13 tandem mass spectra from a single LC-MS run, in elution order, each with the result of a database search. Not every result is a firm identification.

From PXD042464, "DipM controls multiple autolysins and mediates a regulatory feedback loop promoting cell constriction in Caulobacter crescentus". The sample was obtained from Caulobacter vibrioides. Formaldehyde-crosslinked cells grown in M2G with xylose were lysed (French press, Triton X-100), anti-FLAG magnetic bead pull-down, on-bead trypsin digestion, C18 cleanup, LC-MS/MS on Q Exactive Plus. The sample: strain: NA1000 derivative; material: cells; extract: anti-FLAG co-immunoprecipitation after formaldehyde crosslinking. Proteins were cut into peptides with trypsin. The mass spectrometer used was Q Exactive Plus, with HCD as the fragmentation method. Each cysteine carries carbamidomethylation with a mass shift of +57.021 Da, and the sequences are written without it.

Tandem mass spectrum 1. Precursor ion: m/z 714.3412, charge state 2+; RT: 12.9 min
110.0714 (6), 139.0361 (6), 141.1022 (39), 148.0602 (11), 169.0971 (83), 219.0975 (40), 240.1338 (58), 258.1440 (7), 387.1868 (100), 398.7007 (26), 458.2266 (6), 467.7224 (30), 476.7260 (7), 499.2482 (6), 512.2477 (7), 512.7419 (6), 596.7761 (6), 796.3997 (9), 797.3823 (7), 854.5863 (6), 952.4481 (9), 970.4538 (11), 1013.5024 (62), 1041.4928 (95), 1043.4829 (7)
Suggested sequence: AERAPEAASSAPAAE
ID confidence: strong, 90%
Close rivals: none in contention
Mods: none; Formula: C58H94N18O24; Mass error: -0.7 ppm; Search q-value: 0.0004; Species: Caulobacter vibrioides; Cleavage: one end was not made by the enzyme; Residues the ladder does not order: A1-A8, P12-A13
What each peak is: 148.06 = y1, 219.10 = y2, 387.19 = y4, 458.23 = y5, 796.40 = b8, 398.70 = b8^2+, 970.45 = b10, 1041.49 = b11, 952.45 = b10-H2O, 476.73 = b10-H2O^2+, 512.25 = b11-H2O^2+, 512.74 = b11-NH3^2+, 596.78 = b13-NH3^2+, 1013.50 = a11, 141.10 = int. AP-CO, 169.10 = int. AP, 240.13 = int. APA

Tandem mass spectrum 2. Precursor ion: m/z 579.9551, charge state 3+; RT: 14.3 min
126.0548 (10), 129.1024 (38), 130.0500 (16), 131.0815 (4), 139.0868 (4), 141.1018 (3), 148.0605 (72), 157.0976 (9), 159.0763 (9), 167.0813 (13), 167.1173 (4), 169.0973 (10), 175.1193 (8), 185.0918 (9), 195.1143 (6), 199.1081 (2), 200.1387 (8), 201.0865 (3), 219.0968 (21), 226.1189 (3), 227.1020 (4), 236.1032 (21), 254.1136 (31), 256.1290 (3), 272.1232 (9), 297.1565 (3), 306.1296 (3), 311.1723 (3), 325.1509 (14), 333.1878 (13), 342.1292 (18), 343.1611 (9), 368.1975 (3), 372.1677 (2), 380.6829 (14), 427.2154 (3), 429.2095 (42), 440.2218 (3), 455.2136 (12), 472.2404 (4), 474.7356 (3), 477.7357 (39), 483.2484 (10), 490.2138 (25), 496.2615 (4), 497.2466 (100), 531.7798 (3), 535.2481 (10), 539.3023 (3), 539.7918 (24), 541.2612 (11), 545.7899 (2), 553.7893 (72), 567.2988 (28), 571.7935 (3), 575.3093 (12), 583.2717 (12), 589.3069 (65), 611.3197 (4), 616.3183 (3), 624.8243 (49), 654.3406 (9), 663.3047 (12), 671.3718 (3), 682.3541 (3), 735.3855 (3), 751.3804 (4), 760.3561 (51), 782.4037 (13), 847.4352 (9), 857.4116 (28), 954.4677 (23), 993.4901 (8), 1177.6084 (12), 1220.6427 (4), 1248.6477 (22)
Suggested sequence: TRTHAPASGNLAAPSSAE
ID confidence: very strong, 99%
Close rivals: none in contention
Mods: none; Formula: C71H116N24O27; Mass error: -0.4 ppm; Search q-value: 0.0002; Species: Caulobacter vibrioides; Cleavage: one end was not made by the enzyme; Residues the ladder does not order: T1-H4, P6-A7, S8-G9, P14-S15
What each peak is: 148.06 = y1, 219.10 = y2, 306.13 = y3, 490.21 = y5, 496.26 = b4, 567.30 = b5, 735.39 = b7, 368.20 = b7^2+, 440.22 = b9^2+, 993.49 = b10, 497.25 = b10^2+, 553.79 = b11^2+, 1177.61 = b12, 589.31 = b12^2+, 1248.65 = b13, 624.82 = b13^2+, 130.05 = y1-H2O, 201.09 = y2-H2O, 616.32 = b13-NH3^2+, 751.38 = b16-H2O^2+, 539.30 = a5, 1220.64 = a13, 131.08 = int. AS-CO, 141.10 = int. AP-CO, 157.10 = int. PS-CO, 159.08 = int. AS, 167.08 = int. PS-H2O, 169.10 = int. AP, 185.09 = int. PS, 254.11 = int. PSS-H2O, 256.13 = int. PAS, 272.12 = int. PSS, 343.16 = int. APSS

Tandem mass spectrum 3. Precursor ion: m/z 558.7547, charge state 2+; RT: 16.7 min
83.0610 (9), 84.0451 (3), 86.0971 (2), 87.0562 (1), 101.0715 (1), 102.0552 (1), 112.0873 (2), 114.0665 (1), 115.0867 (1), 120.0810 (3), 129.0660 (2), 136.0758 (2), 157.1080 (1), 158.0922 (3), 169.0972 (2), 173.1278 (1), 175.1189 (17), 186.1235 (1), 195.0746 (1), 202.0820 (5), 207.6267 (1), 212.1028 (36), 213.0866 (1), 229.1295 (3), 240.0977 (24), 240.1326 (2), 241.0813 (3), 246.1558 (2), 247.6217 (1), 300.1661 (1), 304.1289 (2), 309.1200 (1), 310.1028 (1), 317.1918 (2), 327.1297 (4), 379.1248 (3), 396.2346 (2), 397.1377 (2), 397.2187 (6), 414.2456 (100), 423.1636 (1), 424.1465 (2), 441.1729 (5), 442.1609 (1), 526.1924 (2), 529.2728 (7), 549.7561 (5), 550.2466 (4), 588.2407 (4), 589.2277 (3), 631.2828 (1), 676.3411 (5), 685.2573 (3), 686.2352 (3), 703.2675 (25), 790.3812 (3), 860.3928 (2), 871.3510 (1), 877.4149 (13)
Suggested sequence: QE[Dehydrated]SNFDPAAR
ID confidence: strong, 90%
Close rivals: none in contention
Mods: dehydration on E2; Formula: C47H69N15O17; Mass error: -4.2 ppm; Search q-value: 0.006; Species: Caulobacter vibrioides; Residues the ladder does not order: Q1-E2
What each peak is: 175.12 = y1, 246.16 = y2, 317.19 = y3, 414.25 = y4, 529.27 = y5, 676.34 = y6, 790.38 = y7, 877.41 = y8, 240.10 = b2, 327.13 = b3, 441.17 = b4, 588.24 = b5, 703.27 = b6, 871.35 = b8, 157.11 = y1-H2O, 158.09 = y1-NH3, 229.13 = y2-NH3, 300.17 = y3-NH3, 396.23 = y4-H2O, 397.22 = y4-NH3, 860.39 = y8-NH3, 309.12 = b3-H2O, 310.10 = b3-NH3, 423.16 = b4-H2O, 424.15 = b4-NH3, 685.26 = b6-H2O, 686.24 = b6-NH3, 101.07 = a1, 212.10 = a2, 549.76 = parent-H2O^2+, 550.25 = parent-NH3^2+, 169.10 = int. PA, 202.08 = int. SN, 213.09 = int. DP, 240.13 = int. PAA, 84.05 = immonium Q-NH3, 87.06 = immonium N, 112.09 = immonium R-NH3, 120.08 = immonium F

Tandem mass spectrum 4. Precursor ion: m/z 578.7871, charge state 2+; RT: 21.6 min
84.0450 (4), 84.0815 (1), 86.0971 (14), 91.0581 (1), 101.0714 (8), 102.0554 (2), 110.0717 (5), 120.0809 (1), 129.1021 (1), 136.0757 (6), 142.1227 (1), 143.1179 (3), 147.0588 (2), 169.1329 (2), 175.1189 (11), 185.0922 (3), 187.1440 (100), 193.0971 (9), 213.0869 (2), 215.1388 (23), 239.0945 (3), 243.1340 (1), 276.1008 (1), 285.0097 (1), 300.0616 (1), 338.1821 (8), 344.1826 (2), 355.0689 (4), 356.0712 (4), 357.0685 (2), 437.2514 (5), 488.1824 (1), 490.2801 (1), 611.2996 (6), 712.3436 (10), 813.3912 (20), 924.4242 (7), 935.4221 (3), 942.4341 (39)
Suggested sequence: TLESFTTRMA
ID confidence: very weak, 35%
Close rivals: something unlisted [moderate, 65%]
What each peak is: 813.39 = y7, 942.43 = y8, 215.14 = b2, 344.18 = b3, 924.42 = y8-H2O, 187.14 = a2, 243.13 = int. LE, 84.05 = immonium E-H2O, 86.10 = immonium L/I, 102.06 = immonium E, 120.08 = immonium F

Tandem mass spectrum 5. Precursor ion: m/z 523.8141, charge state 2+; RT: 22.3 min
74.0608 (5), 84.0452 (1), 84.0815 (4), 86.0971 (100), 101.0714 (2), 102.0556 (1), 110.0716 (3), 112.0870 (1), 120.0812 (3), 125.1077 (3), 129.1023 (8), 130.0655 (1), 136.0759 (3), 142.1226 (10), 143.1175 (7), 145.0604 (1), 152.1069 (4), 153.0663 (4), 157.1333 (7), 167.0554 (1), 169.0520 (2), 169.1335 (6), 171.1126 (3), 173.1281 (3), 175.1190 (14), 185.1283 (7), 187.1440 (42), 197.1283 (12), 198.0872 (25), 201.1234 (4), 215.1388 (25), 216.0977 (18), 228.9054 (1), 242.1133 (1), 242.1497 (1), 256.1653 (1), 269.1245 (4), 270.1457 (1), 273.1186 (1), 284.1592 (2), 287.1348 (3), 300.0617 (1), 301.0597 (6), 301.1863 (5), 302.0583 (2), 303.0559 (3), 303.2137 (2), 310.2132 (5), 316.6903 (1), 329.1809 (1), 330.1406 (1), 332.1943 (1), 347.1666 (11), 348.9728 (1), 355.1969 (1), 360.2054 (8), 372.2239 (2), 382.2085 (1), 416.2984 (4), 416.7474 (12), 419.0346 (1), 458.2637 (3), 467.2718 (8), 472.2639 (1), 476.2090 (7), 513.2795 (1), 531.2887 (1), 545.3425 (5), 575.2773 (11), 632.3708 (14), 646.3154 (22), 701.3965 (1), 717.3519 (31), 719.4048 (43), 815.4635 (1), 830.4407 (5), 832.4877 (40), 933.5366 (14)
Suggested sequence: LTLSSELKR
ID confidence: very strong, 99%
Close rivals: none in contention
Mods: none; Formula: C45H83N13O15; Mass error: +0.5 ppm; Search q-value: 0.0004; Species: Caulobacter vibrioides; Cleavage: one end was not made by the enzyme; Residues the ladder does not order: none
What each peak is: 175.12 = y1, 303.21 = y2, 416.30 = y3, 545.34 = y4, 632.37 = y5, 316.69 = y5^2+, 719.40 = y6, 360.21 = y6^2+, 832.49 = y7, 416.75 = y7^2+, 933.54 = y8, 467.27 = y8^2+, 215.14 = b2, 701.40 = y6-H2O, 815.46 = y7-NH3, 458.26 = y8-H2O^2+, 197.13 = b2-H2O, 310.21 = b3-H2O, 187.14 = a2, 173.13 = int. LS-CO, 201.12 = int. LS, 74.06 = immonium T, 84.05 = immonium E-H2O, 84.08 = immonium K-NH3, 86.10 = immonium L/I, 102.06 = immonium E, 112.09 = immonium R-NH3

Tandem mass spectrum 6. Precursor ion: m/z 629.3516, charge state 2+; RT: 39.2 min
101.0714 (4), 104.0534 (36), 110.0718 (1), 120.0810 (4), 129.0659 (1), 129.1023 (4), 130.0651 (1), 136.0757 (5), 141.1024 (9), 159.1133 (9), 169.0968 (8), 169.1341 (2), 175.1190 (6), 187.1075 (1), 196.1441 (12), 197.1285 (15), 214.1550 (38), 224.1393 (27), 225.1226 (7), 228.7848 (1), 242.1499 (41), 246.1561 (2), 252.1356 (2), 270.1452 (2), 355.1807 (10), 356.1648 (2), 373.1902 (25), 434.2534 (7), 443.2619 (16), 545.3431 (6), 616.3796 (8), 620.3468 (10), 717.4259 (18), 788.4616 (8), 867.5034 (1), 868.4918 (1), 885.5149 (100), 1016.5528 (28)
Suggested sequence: QLMPATASLVAR
ID confidence: very strong, 99%
Close rivals: none in contention
Mods: none; Formula: C54H96N16O16S; Mass error: -1.9 ppm; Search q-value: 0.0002; Species: Caulobacter vibrioides; Cleavage: one end was not made by the enzyme; Residues the ladder does not order: Q1-L2, S8-V10
What each peak is: 175.12 = y1, 246.16 = y2, 545.34 = y5, 616.38 = y6, 717.43 = y7, 788.46 = y8, 885.51 = y9, 443.26 = y9^2+, 1016.55 = y10, 242.15 = b2, 373.19 = b3, 867.50 = y9-H2O, 868.49 = y9-NH3, 434.25 = y9-H2O^2+, 224.14 = b2-H2O, 225.12 = b2-NH3, 355.18 = b3-H2O, 356.16 = b3-NH3, 101.07 = a1, 214.16 = a2, 620.35 = parent-H2O^2+, 141.10 = int. PA-CO, 169.10 = int. PA, 252.14 = int. PAT-H2O, 270.15 = int. PAT, 104.05 = immonium M

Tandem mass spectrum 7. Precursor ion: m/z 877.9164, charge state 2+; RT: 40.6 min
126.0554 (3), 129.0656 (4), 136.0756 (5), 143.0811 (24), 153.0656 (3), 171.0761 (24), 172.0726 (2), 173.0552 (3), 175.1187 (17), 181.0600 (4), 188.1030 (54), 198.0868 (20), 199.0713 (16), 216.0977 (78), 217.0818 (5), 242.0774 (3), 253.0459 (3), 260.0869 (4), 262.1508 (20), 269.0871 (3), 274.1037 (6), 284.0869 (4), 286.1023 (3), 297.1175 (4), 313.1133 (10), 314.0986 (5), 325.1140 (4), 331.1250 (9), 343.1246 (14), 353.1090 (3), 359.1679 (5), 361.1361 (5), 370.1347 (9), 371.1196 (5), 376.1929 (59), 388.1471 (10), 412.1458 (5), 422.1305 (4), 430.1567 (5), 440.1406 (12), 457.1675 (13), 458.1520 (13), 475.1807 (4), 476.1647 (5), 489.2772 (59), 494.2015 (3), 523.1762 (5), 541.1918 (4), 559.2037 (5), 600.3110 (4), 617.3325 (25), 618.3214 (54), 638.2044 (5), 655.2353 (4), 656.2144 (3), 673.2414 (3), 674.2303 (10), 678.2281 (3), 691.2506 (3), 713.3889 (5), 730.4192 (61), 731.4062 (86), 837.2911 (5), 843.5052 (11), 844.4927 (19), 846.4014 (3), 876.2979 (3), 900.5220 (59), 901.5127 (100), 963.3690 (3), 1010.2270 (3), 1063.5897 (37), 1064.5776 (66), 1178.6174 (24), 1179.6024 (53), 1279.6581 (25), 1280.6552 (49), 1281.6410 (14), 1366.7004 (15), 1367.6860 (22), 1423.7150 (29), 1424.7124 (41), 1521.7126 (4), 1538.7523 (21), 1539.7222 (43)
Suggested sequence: NTDGSTDYGILQ[Deamidated]INSR
ID confidence: strong, 95%
Close rivals: none in contention
Mods: deamidation on Q12; Formula: C72H115N21O30; Mass error: +3.6 ppm; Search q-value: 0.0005; Species: Gallus gallus; Residues the ladder does not order: N1-T2
What each peak is: 175.12 = y1, 262.15 = y2, 376.19 = y3, 489.28 = y4, 618.32 = y5, 731.41 = y6, 844.49 = y7, 901.51 = y8, 1064.58 = y9, 1179.60 = y10, 1280.66 = y11, 1367.69 = y12, 1424.71 = y13, 1539.72 = y14, 216.10 = b2, 331.13 = b3, 388.15 = b4, 475.18 = b5, 691.25 = b7, 359.17 = y3-NH3, 600.31 = y5-H2O, 713.39 = y6-H2O, 1521.71 = y14-H2O, 198.09 = b2-H2O, 199.07 = b2-NH3, 313.11 = b3-H2O, 314.10 = b3-NH3, 370.13 = b4-H2O, 371.12 = b4-NH3, 457.17 = b5-H2O, 458.15 = b5-NH3, 559.20 = b6-NH3, 673.24 = b7-H2O, 674.23 = b7-NH3, 837.29 = b8-NH3, 188.10 = a2, 173.06 = int. DG, 217.08 = int. TD, 242.08 = int. DGS-H2O, 260.09 = int. DGS, 274.10 = int. TDG, 361.14 = int. TDGS, 136.08 = immonium Y

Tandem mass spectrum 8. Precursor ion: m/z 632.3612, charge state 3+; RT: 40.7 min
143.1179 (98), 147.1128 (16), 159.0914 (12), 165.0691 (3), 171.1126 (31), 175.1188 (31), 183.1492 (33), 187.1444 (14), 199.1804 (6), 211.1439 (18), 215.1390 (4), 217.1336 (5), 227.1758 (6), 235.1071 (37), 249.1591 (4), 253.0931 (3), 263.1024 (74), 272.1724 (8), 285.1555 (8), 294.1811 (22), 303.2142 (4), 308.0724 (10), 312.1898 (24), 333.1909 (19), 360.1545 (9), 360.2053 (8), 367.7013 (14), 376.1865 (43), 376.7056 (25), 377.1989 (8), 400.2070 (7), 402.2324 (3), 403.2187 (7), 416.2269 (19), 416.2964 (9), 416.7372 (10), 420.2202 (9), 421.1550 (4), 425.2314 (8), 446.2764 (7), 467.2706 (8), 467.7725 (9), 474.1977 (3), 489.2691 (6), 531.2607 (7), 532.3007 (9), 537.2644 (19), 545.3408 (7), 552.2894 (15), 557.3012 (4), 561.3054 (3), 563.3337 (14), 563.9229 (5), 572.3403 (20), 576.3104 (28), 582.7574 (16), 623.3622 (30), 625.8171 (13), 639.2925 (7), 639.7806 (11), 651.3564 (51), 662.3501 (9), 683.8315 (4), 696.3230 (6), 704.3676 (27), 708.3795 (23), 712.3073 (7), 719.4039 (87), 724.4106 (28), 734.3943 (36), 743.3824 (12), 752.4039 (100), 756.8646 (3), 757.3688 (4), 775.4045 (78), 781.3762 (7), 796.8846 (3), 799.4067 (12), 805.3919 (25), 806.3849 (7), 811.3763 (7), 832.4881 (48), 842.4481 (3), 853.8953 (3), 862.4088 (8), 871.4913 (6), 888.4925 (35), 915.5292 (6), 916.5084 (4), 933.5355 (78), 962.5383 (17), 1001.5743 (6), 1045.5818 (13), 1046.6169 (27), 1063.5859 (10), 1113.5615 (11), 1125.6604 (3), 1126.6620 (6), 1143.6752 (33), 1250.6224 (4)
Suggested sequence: ARLN[Ammonia-loss]GGVTPLTLSSELKR
ID confidence: moderate, 65%
Close rivals: something unlisted [very weak, 35%]
What each peak is: 175.12 = y1, 303.21 = y2, 416.30 = y3, 545.34 = y4, 719.40 = y6, 360.21 = y6^2+, 832.49 = y7, 933.54 = y8, 467.27 = y8^2+, 1046.62 = y9, 1143.68 = y10, 572.34 = y10^2+, 552.29 = b6, 651.36 = b7, 752.40 = b8, 376.71 = b8^2+, 425.23 = b9^2+, 962.54 = b10, 1063.59 = b11, 532.30 = b11^2+, 915.53 = y8-H2O, 916.51 = y8-NH3, 1125.66 = y10-H2O, 563.33 = y10-H2O^2+, 734.39 = b8-H2O, 367.70 = b8-H2O^2+, 416.23 = b9-H2O^2+, 1045.58 = b11-H2O, 623.36 = a7, 724.41 = a8, 183.15 = int. PL-CO, 187.14 = int. LT-CO, 211.14 = int. PL, 215.14 = int. LT, 294.18 = int. TPL-H2O, 312.19 = int. TPL, 467.77 = y8^2+ isotope

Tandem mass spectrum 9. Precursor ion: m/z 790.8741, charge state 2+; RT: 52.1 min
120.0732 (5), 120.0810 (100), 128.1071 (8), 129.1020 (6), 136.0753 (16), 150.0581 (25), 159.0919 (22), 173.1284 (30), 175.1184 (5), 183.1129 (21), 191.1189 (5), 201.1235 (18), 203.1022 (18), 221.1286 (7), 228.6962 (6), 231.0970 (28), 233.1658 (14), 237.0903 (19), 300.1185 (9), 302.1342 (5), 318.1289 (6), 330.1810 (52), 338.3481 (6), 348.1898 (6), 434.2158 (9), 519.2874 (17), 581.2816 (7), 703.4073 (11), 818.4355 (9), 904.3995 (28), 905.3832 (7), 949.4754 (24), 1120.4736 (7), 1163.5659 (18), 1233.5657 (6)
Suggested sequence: VTFLDTPGHAAFSSM
ID confidence: strong, 90%
Close rivals: none in contention
Mods: none; Formula: C71H105N17O22S; Mass error: -0.3 ppm; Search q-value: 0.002; Species: Caulobacter vibrioides; Cleavage: one end was not made by the enzyme; Residues the ladder does not order: V1-T2, D5-T6, P7-S13
What each peak is: 150.06 = y1, 237.09 = y2, 904.40 = y9, 1120.47 = y11, 1233.57 = y12, 201.12 = b2, 348.19 = b3, 183.11 = b2-H2O, 330.18 = b3-H2O, 173.13 = a2, 434.22 = int. PGHAA, 581.28 = int. PGHAAF, 120.08 = immonium F

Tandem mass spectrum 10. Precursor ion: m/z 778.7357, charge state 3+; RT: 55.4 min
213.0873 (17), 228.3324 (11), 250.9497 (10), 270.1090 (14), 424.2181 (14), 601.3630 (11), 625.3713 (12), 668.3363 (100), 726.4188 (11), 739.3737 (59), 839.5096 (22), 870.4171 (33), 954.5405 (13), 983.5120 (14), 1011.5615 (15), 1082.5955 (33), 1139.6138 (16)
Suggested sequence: LRAGQVTLN[Deamidated]GAGPDLMAPFGGYK
ID confidence: very strong, 99%
Close rivals: none in contention
Mods: deamidation on N9; Formula: C104H164N28O31S; Mass error: +0.6 ppm; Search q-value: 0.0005; Species: Caulobacter vibrioides; Residues the ladder does not order: L1-V6, P13-D14, P18-F19, G20-K23
What each peak is: 424.22 = y4, 668.34 = y6, 739.37 = y7, 870.42 = y8, 983.51 = y9, 625.37 = b6, 726.42 = b7, 839.51 = b8, 954.54 = b9, 1011.56 = b10, 1082.60 = b11, 1139.61 = b12, 213.09 = int. PD, 270.11 = int. GPD

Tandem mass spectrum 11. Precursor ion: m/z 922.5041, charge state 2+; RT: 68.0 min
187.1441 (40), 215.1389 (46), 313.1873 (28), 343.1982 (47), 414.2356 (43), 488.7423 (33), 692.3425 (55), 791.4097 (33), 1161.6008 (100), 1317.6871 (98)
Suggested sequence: TIQALGVGEALVSTLDEK
ID confidence: strong, 90%
Close rivals: none in contention
Mods: none; Formula: C80H138N20O29; Mass error: -0.1 ppm; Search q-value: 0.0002; Species: Caulobacter vibrioides; Cleavage: one end was not made by the enzyme; Residues the ladder does not order: T1-I2, G6-V7, G8-L11, S13-K18
What each peak is: 692.34 = y6, 791.41 = y7, 1161.60 = y11, 1317.69 = y13, 215.14 = b2, 343.20 = b3, 414.24 = b4, 187.14 = a2, 313.19 = int. IQA

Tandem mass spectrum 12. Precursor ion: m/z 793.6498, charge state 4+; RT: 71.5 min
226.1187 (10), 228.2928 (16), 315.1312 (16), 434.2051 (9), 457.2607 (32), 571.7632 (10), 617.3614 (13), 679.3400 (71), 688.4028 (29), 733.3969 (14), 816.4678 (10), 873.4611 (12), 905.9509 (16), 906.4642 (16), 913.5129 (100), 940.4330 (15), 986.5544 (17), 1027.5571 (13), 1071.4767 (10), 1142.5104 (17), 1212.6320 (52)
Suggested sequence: GGAEPVTAEGAMALASAYQAIGQNPQATDLIR
ID confidence: strong, 90%
Close rivals: none in contention
Mods: none; Formula: C135H219N39O47S; Mass error: +1.1 ppm; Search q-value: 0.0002; Species: Caulobacter vibrioides; Cleavage: one end was not made by the enzyme; Residues the ladder does not order: G1-E4, P5-A11, L14-I21, G22-Q23, T28-R32
What each peak is: 617.36 = y5, 688.40 = y6, 816.47 = y7, 913.51 = y8, 457.26 = y8^2+, 1027.56 = y9, 1212.63 = y11, 315.13 = b4, 940.43 = b11, 1071.48 = b12, 1142.51 = b13, 226.12 = int. PQ, 434.21 = int. AYQA

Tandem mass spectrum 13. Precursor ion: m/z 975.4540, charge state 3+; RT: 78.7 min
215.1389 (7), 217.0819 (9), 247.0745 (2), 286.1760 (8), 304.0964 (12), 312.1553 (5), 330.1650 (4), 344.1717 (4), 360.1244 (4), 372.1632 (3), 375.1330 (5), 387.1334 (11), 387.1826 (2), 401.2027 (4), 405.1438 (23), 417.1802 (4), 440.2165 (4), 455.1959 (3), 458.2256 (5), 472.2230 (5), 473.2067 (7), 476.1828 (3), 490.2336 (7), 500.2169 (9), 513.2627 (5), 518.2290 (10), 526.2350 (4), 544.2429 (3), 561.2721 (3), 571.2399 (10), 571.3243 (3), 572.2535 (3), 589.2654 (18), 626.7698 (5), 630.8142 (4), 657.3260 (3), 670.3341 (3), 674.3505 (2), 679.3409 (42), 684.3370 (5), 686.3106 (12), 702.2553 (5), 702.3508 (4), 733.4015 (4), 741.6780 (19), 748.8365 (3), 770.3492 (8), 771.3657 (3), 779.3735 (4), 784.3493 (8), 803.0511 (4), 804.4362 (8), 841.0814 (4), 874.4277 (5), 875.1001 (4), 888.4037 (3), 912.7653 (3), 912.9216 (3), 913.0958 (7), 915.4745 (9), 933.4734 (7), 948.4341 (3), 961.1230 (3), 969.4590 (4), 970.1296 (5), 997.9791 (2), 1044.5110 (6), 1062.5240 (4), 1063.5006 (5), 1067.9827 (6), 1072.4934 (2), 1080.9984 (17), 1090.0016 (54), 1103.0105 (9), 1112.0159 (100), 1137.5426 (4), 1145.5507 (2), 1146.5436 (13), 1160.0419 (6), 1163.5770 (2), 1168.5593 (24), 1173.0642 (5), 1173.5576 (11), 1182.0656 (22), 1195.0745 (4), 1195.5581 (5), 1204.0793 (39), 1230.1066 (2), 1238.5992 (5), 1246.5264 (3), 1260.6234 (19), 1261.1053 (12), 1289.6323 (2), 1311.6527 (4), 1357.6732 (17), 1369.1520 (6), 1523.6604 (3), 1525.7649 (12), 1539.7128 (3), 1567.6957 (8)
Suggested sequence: unassigned